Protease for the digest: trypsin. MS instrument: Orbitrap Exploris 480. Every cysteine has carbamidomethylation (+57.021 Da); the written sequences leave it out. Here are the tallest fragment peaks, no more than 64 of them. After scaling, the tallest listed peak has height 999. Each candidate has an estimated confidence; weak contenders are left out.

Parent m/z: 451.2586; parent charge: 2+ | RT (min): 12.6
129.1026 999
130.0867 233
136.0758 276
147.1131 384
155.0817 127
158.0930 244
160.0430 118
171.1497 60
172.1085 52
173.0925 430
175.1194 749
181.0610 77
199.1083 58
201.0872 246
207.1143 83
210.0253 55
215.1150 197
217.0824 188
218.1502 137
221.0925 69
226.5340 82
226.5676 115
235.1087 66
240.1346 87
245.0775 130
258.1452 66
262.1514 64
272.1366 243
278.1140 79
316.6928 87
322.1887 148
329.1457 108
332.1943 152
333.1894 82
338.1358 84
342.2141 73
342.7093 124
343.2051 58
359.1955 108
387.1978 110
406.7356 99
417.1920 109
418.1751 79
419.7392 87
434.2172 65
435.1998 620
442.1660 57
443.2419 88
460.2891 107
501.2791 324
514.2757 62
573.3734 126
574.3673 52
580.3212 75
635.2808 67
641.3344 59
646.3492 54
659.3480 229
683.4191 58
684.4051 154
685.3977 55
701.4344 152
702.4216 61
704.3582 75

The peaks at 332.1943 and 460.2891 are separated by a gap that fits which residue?
The match is lysine (K): gap 128.0948, residue mass 128.0950.

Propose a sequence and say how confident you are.
AEQLKGQK (prob. 99%)

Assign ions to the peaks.
y1-H2O = 129.10; a2 = 173.09; y1 = 147.11; b2 = 201.09; y1-NH3 = 130.09; y6-NH3 = 684.41; y6 = 701.43; y3 = 332.19; y5 = 573.37; y6-NH3^2 = 342.71; b3 = 329.15; y4 = 460.29; y7-H2O^2 = 406.74; y2-NH3 = 258.15

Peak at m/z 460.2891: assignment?
The peak at m/z 460.2891 is y4: the last 4 residues (KGQK), charge 1+.

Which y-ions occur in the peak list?
y1, y3, y4, y5 and y6.

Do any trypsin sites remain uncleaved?
1, after K5.